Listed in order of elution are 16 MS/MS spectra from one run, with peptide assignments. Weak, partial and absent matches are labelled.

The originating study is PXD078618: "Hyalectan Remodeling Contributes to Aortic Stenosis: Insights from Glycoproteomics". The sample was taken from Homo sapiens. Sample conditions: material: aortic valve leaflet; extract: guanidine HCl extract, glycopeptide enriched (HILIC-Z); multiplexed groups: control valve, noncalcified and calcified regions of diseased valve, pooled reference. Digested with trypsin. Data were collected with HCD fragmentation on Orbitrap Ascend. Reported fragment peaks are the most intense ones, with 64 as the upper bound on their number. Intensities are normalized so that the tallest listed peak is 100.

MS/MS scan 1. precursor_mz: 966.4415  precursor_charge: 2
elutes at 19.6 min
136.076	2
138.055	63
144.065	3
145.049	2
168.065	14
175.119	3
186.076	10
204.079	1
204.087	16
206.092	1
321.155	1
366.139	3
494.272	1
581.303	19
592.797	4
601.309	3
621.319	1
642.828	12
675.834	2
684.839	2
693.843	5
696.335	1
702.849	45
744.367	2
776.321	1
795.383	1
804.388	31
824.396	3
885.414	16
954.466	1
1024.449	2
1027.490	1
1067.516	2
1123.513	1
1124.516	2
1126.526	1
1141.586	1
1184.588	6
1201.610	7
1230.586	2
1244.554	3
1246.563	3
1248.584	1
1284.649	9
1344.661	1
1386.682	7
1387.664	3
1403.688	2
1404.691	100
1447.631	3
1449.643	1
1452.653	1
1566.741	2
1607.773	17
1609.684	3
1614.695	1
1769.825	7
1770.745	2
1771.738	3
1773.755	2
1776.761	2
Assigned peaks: y_1 (175.12), y_4 (494.27), y_5 (581.30), y_6 (696.34), b_3 (621.32), b_7 (1027.49), y_2-NH3 (321.16), ox HexNAc fragment (138.06), ox HexNAc fragment (144.07), ox HexNAc-2H2O (168.07), ox HexNAc-H2O (186.08), ox HexNAc (204.09), ox HexHexNAc (366.14), Y0(2+) (601.31), Y1(2+) (702.85), Y2(2+) (804.39), Y3(2+) (885.41), Y0 (1201.61), Y1 (1404.69), Y2 (1607.77), Y3 (1769.83), Y immonium (136.08)
Sequence: (tmtpro)-SN(HexNAc2Hex2)DSGVYR - 0.90
Modifications: a TMTpro tag on the N-terminus and an N-glycan of composition HexNAc2Hex2 on N2; Chemical formula: C72[13C]7H127N15[15N]2O38; Backbone bonds with an ion: 4 of 7; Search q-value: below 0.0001; Taxon: Homo sapiens

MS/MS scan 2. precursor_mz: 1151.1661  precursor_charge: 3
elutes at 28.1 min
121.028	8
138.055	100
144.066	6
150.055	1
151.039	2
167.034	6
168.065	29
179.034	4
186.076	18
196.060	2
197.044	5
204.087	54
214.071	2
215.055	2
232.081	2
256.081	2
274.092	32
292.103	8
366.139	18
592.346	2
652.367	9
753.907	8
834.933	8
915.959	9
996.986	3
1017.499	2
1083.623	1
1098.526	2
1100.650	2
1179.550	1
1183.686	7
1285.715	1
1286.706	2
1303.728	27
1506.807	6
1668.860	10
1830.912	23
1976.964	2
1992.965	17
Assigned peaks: none made
Sequence: unknown

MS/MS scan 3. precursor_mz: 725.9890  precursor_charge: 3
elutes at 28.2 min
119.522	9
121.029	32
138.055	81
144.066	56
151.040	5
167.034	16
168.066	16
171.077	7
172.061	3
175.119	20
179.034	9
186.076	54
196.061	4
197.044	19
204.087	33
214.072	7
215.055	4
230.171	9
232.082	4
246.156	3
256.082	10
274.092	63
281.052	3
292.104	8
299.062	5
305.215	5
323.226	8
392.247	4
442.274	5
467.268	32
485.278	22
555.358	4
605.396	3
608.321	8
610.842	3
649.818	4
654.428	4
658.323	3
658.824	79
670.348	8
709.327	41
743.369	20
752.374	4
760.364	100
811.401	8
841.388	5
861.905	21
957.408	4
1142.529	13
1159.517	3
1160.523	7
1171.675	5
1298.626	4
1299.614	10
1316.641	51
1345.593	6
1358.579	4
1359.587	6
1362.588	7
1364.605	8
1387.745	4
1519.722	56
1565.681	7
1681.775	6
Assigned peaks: y_1 (175.12), y_6 (709.33), b_1 (392.25), b_3 (608.32), b_5 (752.37), b_8 (1142.53), ox HexNAc fragment (138.06), ox HexNAc fragment (144.07), ox HexNAc-2H2O (168.07), ox HexNAc-H2O (186.08), ox HexNAc (204.09), ox NeuAc-H2O (274.09), ox NeuAc (292.10), Y0(2+) (658.82), Y1(2+) (760.36), Y0 (1316.64), Y1 (1519.72), intact tag (305.22)
Sequence: (tmtpro)-STDGSFQDR plus O-linked sugar of composition HexNAc2Hex1NeuAc1 (+859.307 Da), site not determined - 0.90

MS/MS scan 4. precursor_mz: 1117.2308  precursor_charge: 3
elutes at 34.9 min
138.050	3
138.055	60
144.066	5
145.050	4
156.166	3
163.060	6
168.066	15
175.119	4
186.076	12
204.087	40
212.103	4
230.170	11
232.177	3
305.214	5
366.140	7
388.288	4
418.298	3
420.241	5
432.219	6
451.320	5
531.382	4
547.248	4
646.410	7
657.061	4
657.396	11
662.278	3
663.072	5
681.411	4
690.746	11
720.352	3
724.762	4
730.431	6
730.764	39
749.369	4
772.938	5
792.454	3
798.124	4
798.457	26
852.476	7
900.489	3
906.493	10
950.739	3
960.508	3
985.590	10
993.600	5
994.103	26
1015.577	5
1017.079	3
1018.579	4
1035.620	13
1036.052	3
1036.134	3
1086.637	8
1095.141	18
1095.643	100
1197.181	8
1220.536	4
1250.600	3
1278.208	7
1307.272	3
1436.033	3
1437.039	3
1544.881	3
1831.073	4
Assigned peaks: y_1 (451.32), y_3 (681.41), b_1 (418.30), b_2 (531.38), b_3 (646.41), ox HexNAc fragment (138.06), ox HexNAc fragment (144.07), ox HexNAc-2H2O (168.07), ox HexNAc-H2O (186.08), ox HexNAc (204.09), ox HexHexNAc (366.14), Y0(3+) (663.07), Y1(3+) (730.76), Y2(3+) (798.46), Y3(3+) (852.48), Y4(3+) (906.49), Y5(3+) (960.51), Y0(2+) (994.10), Y1(2+) (1095.64), Y2(2+) (1197.18), Y3(2+) (1278.21), intact tag (305.21)
Sequence: (tmtpro)-LIDNNK(tmtpro)TEK(tmtpro) carrying about 1362 Da of N-glycan of unsettled composition - 0.90

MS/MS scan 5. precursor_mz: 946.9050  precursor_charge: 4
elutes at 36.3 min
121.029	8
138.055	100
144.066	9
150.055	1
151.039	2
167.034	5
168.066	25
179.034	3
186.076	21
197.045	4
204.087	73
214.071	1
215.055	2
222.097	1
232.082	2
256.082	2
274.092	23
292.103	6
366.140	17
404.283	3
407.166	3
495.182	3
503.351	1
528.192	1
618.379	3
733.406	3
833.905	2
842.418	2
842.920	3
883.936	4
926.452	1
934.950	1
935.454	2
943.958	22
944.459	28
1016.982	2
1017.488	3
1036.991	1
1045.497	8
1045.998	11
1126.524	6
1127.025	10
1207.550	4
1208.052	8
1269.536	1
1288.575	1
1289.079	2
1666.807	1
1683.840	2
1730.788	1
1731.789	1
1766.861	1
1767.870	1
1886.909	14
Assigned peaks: b_1 (404.28), b_2 (503.35), b_3 (618.38), b_4 (733.41), ox HexNAc fragment (138.06), ox HexNAc fragment (144.07), ox HexNAc-2H2O (168.07), ox HexNAc-H2O (186.08), ox HexNAc (204.09), ox NeuAc-H2O (274.09), ox NeuAc (292.10), ox HexHexNAc (366.14), ox Hex2HexNAc (528.19), Y0(2+) (842.42), Y1(2+) (943.96), Y1+Fuc(2+) (1016.98), Y2(2+) (1045.50), Y3(2+) (1126.52), Y4(2+) (1207.55), Y5(2+) (1288.58), Y0 (1683.84), Y1 (1886.91), Y0(2+)+i (842.92), Y1(2+)+i (944.46), Y1+Fuc(2+)+i (1017.49), Y2(2+)+i (1046.00), Y3(2+)+i (1127.03), Y4(2+)+i (1208.05), Y5(2+)+i (1289.08)
Sequence: (tmtpro)-VVDDVSN(HexNAc5Hex4Fuc1NeuAc1)QTSC(cam)R - 0.90
Modifications: a TMTpro tag on the N-terminus, an N-glycan of composition HexNAc5Hex4Fuc1NeuAc1 on N7 and carbamidomethylation on C11; Chemical formula: C142[13C]7H247N25[15N]2O83S; Backbone bonds with an ion: 4 of 11; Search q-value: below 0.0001; Taxon: Homo sapiens

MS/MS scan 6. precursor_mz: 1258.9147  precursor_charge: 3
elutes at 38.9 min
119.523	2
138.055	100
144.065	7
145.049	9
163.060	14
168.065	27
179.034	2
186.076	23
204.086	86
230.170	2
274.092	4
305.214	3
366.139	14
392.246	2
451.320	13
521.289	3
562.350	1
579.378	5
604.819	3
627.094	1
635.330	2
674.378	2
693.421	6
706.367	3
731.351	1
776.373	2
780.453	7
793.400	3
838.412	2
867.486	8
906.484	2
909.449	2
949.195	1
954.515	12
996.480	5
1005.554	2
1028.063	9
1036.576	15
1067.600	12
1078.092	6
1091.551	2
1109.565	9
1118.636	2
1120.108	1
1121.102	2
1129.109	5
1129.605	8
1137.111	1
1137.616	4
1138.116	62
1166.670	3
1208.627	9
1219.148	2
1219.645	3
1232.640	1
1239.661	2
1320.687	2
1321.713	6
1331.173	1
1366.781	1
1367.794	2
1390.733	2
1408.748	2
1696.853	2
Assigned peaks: y_1 (451.32), y_2 (579.38), y_3 (693.42), y_4 (780.45), y_5 (867.49), y_6 (954.52), y_7 (1067.60), y_8 (1166.67), y_10 (1366.78), b_1 (392.25), b_2 (521.29), b_3 (635.33), b_4 (706.37), b_5 (793.40), b_6 (906.48), b_7 (1005.55), b_8 (1118.64), y_2-NH3 (562.35), b_5-NH3 (776.37), ox HexNAc fragment (138.06), ox HexNAc fragment (144.07), ox HexNAc-2H2O (168.07), ox HexNAc-H2O (186.08), ox HexNAc (204.09), ox HexHexNAc (366.14), Y0(2+) (1036.58), Y1(2+) (1138.12), Y2(2+) (1239.66), Y3(2+) (1320.69), intact tag (305.21), y_10+i (1367.79)
Sequence: (tmtpro)-SEN(HexNAc2Hex8)ASLVLSSSNQK(tmtpro) - 0.90
Modifications: a TMTpro tag on the N-terminus, an N-glycan of composition HexNAc2Hex8 on N3 and a TMTpro tag on K14; Chemical formula: C139[13C]14H258N22[15N]4O81; Backbone bonds with an ion: 13 of 13; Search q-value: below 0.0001; Taxon: Homo sapiens

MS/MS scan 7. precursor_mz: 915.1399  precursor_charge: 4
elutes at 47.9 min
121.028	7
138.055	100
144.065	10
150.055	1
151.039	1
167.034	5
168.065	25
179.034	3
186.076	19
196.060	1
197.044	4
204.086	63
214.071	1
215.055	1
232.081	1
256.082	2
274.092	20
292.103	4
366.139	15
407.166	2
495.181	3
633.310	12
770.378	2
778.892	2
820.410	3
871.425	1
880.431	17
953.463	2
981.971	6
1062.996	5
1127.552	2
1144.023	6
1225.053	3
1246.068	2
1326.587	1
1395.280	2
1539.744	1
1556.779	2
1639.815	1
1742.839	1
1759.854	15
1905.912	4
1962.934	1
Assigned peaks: none made
Sequence: unidentified

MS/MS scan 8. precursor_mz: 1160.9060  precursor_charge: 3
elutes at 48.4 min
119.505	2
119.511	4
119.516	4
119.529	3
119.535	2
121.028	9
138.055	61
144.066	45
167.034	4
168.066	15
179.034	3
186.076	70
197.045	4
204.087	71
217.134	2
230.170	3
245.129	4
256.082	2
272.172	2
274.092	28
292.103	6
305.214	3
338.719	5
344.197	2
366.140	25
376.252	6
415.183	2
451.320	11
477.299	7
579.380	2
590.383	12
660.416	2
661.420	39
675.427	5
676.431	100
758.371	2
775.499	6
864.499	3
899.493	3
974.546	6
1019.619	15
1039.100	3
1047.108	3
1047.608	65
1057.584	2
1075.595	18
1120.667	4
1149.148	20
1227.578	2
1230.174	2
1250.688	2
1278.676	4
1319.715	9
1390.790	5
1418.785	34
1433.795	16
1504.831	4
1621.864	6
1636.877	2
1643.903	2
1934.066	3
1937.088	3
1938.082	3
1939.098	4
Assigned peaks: y_1 (451.32), y_2 (579.38), y_3 (676.43), y_3(2+) (338.72), y_4 (775.50), y_6 (1019.62), y_7 (1120.67), y_10 (1433.80), y_11 (1504.83), b_1 (376.25), b_2 (477.30), b_3 (590.38), b_4 (661.42), b_7 (974.55), b_8 (1075.60), b_10 (1319.72), b_11 (1418.79), b_13 (1643.90), b_8-H2O (1057.58), a_11 (1390.79), ox HexNAc fragment (138.06), ox HexNAc fragment (144.07), ox HexNAc-2H2O (168.07), ox HexNAc-H2O (186.08), ox HexNAc (204.09), ox NeuAc-H2O (274.09), ox NeuAc (292.10), ox HexHexNAc (366.14), Y0(2+) (1047.61), Y1(2+) (1149.15), internal PF-CO (217.13), internal PF (245.13), internal PFV (344.20), internal PSET (415.18), intact tag (305.21)
Sequence: (tmtpro)-ATLAPSETPFVPQK(tmtpro) plus O-linked sugar of composition HexNAc3Hex3NeuAc1 (+1386.492 Da), site not determined - 0.90

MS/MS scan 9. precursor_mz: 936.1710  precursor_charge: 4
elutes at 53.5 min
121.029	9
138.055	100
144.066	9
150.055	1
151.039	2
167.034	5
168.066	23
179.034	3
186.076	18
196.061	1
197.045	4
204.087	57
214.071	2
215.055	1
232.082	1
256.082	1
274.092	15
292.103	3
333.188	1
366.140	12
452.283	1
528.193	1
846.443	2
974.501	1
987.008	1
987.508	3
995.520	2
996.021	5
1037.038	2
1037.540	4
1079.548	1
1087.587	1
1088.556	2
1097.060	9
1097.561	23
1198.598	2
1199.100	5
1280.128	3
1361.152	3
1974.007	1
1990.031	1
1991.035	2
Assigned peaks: y_3 (333.19), y_8 (846.44), y_9 (974.50), y_10 (1087.59), b_1 (452.28), ox HexNAc fragment (138.06), ox HexNAc fragment (144.07), ox HexNAc-2H2O (168.07), ox HexNAc-H2O (186.08), ox HexNAc (204.09), ox NeuAc-H2O (274.09), ox NeuAc (292.10), ox HexHexNAc (366.14), ox Hex2HexNAc (528.19), Y0(2+) (995.52), Y1(2+) (1097.06), Y2(2+) (1198.60), Y0 (1990.03), Y0(2+)+i (996.02), Y1(2+)+i (1097.56), Y2(2+)+i (1199.10), Y0+i (1991.04)
Sequence: (tmtpro)-FN(HexNAc4Hex4NeuAc1)SSYLQGTNQITGR - 0.90
Modifications: a TMTpro tag on the N-terminus and an N-glycan of composition HexNAc4Hex4NeuAc1 on N2; Chemical formula: C147[13C]7H246N28[15N]2O76; Backbone bonds with an ion: 5 of 14; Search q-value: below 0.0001; Taxon: Homo sapiens

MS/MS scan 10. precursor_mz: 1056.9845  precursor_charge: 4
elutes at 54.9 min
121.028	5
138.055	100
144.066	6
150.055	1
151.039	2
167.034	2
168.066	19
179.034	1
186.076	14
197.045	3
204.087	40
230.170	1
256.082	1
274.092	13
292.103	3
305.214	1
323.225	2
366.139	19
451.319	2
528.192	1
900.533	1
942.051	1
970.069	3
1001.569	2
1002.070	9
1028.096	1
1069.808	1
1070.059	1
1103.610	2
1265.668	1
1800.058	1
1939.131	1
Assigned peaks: none made
Sequence: no peptide assigned

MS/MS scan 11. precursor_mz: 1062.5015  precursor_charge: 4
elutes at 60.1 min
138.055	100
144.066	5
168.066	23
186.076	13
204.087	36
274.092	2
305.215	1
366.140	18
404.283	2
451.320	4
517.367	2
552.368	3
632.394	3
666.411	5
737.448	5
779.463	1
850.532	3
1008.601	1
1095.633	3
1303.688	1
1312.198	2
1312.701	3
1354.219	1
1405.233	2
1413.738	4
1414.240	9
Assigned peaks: y_1 (451.32), y_2 (552.37), y_3 (666.41), y_4 (737.45), y_5 (850.53), y_7 (1008.60), y_8 (1095.63), b_1 (404.28), b_2 (517.37), b_3 (632.39), b_4 (779.46), ox HexNAc fragment (138.06), ox HexNAc fragment (144.07), ox HexNAc-2H2O (168.07), ox HexNAc-H2O (186.08), ox HexNAc (204.09), ox HexHexNAc (366.14), Y0(2+) (1312.20), Y1(2+) (1413.74), intact tag (305.22), Y0(2+)+i (1312.70), Y1(2+)+i (1414.24)
Sequence: (tmtpro)-VIDFN(HexNAc4Hex5)C(cam)TTSSVSSALANTK(tmtpro) at M+1 - 0.90
Modifications: a TMTpro tag on the N-terminus, an N-glycan of composition HexNAc4Hex5 on N5, carbamidomethylation on C6 and a TMTpro tag on K19; Chemical formula: C162[13C]14H291N29[15N]4O83S; Backbone bonds with an ion: 11 of 18; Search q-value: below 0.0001; Taxon: Homo sapiens

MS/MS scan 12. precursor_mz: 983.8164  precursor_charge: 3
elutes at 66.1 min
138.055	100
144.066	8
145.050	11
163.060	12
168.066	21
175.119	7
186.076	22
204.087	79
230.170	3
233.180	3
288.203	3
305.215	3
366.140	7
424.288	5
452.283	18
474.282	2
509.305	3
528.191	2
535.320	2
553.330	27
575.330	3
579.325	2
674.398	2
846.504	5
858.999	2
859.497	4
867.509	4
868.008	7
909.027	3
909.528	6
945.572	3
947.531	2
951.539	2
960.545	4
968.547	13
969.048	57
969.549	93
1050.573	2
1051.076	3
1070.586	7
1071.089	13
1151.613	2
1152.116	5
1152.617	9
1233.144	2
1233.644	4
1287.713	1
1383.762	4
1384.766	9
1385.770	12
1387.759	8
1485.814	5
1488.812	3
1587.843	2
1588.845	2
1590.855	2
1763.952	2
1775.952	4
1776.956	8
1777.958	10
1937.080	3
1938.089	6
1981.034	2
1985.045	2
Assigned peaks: none made
Sequence: unidentified

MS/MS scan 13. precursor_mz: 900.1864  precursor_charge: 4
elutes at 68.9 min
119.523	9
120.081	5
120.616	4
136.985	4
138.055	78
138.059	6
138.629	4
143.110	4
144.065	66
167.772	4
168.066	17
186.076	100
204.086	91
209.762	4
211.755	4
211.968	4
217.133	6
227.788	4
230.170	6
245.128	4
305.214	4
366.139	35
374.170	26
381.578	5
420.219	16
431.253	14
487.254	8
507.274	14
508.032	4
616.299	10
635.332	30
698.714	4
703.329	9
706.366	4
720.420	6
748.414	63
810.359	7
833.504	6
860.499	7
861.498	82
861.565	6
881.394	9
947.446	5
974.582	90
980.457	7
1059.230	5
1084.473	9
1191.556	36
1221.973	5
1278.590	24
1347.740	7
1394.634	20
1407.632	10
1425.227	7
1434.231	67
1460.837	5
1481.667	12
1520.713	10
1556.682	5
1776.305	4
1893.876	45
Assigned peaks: y_4 (420.22), y_8 (810.36), y_9 (881.39), y_10 (980.46), y_12 (1191.56), y_13 (1278.59), y_14 (1407.63), y_15 (1520.71), y_18 (1893.88), y_18(2+) (947.45), b_2 (507.27), b_3 (635.33), b_4 (748.41), b_5 (861.50), b_6 (974.58), b_9 (1347.74), b_10 (1460.84), a_4 (720.42), a_5 (833.50), ox HexNAc fragment (138.06), ox HexNAc fragment (144.07), ox HexNAc-2H2O (168.07), ox HexNAc-H2O (186.08), ox HexNAc (204.09), ox HexHexNAc (366.14), Y0(2+) (1434.23), internal PF-CO (217.13), internal PF (245.13), internal PFE (374.17), internal LPFE (487.25), internal PFELE (616.30), internal PFELES (703.33), F immonium (120.08), intact tag (305.21)
Sequence: (tmtpro)-SDQLILPFELESPNVATSSDSGTR plus O-linked sugar of composition HexNAc2Hex2 (+730.264 Da), site not determined - 0.90

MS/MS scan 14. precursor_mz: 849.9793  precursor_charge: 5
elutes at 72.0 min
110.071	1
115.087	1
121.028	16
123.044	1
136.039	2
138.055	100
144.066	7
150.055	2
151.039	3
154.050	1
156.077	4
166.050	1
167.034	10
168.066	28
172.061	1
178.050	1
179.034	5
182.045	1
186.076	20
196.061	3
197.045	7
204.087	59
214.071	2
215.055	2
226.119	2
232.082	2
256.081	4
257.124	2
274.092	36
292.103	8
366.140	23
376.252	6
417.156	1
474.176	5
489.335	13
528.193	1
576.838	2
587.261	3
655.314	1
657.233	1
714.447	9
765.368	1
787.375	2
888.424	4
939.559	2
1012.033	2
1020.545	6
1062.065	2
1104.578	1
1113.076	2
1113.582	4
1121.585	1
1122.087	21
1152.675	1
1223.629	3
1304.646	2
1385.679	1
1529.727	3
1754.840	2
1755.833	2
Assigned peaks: y_1 (156.08), y_2 (257.12), y_3 (417.16), y_4 (474.18), y_5 (587.26), y_7 (787.38), y_8 (888.42), b_1 (376.25), b_2 (489.34), b_4 (714.45), b_6 (939.56), b_8 (1152.68), y_12-NH3(2+) (655.31), ox HexNAc fragment (138.06), ox HexNAc fragment (144.07), ox HexNAc-2H2O (168.07), ox HexNAc-H2O (186.08), ox HexNAc (204.09), ox NeuAc-H2O (274.09), ox NeuAc (292.10), ox HexHexNAc (366.14), ox Hex2HexNAc (528.19), ox HexHexNAcNeuAc (657.23), Y0(2+) (1020.55), Y1(2+) (1122.09), Y2(2+) (1223.63), Y3(2+) (1304.65), Y4(2+) (1385.68), internal PQ (226.12), H immonium (110.07)
Sequence: (tmtpro)-ALPQPQN(HexNAc4Hex5NeuAc2)VTSLLGC(cam)TH at M+1 - 0.90
Modifications: a TMTpro tag on the N-terminus, an N-glycan of composition HexNAc4Hex5NeuAc2 on N7 and carbamidomethylation on C14; Chemical formula: C166[13C]7H283N29[15N]2O88S; Backbone bonds with an ion: 11 of 15; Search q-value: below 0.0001; Taxon: Homo sapiens

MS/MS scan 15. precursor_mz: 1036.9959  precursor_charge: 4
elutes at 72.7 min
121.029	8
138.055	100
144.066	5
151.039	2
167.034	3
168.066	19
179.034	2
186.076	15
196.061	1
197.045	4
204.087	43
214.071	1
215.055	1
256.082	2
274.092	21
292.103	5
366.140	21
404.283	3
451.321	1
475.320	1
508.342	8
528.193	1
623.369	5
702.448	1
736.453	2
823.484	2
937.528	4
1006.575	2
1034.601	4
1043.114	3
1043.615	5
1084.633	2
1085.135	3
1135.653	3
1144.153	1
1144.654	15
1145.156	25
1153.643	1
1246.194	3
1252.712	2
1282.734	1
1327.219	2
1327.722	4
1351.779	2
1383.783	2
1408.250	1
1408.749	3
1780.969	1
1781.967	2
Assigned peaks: y_1 (451.32), y_2 (508.34), y_3 (623.37), y_4 (736.45), y_5 (823.48), y_6 (937.53), y_9 (1282.73), y_10 (1383.78), b_1 (404.28), b_2 (475.32), b_4 (702.45), ox HexNAc fragment (138.06), ox HexNAc fragment (144.07), ox HexNAc-2H2O (168.07), ox HexNAc-H2O (186.08), ox HexNAc (204.09), ox NeuAc-H2O (274.09), ox NeuAc (292.10), ox HexHexNAc (366.14), ox Hex2HexNAc (528.19), Y0(2+) (1043.11), Y1(2+) (1144.65), Y2(2+) (1246.19), Y3(2+) (1327.22), Y4(2+) (1408.25), Y0(2+)+i (1043.62), Y1(2+)+i (1145.16), Y3(2+)+i (1327.72), Y4(2+)+i (1408.75)
Sequence: (tmtpro)-VANLTFVVNSLDGK(tmtpro) carrying about 2060 Da of N-glycan of unsettled composition - 0.90

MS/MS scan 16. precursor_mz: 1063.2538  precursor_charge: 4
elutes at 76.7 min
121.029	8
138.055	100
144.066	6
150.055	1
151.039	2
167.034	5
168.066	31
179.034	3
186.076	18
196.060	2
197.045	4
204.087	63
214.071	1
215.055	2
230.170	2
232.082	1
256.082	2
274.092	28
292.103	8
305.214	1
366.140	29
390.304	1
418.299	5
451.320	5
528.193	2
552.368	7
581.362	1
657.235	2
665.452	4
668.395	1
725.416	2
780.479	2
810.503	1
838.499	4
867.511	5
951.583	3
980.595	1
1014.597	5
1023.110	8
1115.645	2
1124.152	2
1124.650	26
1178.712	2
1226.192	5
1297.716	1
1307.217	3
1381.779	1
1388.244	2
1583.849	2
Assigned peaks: y_1 (451.32), y_2 (552.37), y_3 (665.45), y_4 (780.48), y_5 (867.51), y_6 (980.60), b_1 (418.30), b_2 (581.36), b_3 (668.40), b_4 (725.42), b_5 (838.50), b_6 (951.58), b_8 (1178.71), a_1 (390.30), a_5 (810.50), ox HexNAc fragment (138.06), ox HexNAc fragment (144.07), ox HexNAc-2H2O (168.07), ox HexNAc-H2O (186.08), ox HexNAc (204.09), ox NeuAc-H2O (274.09), ox NeuAc (292.10), ox HexHexNAc (366.14), ox Hex2HexNAc (528.19), ox HexHexNAcNeuAc (657.24), Y0(2+) (1023.11), Y1(2+) (1124.65), Y2(2+) (1226.19), Y3(2+) (1307.22), Y4(2+) (1388.24), intact tag (305.21)
Sequence: (tmtpro)-IYSGILN(HexNAc4Hex5NeuAc2)LSDITK(tmtpro) - 0.90
Modifications: a TMTpro tag on the N-terminus, an N-glycan of composition HexNAc4Hex5NeuAc2 on N7 and a TMTpro tag on K13; Chemical formula: C165[13C]14H295N23[15N]4O88; Backbone bonds with an ion: 12 of 12; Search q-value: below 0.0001; Taxon: Homo sapiens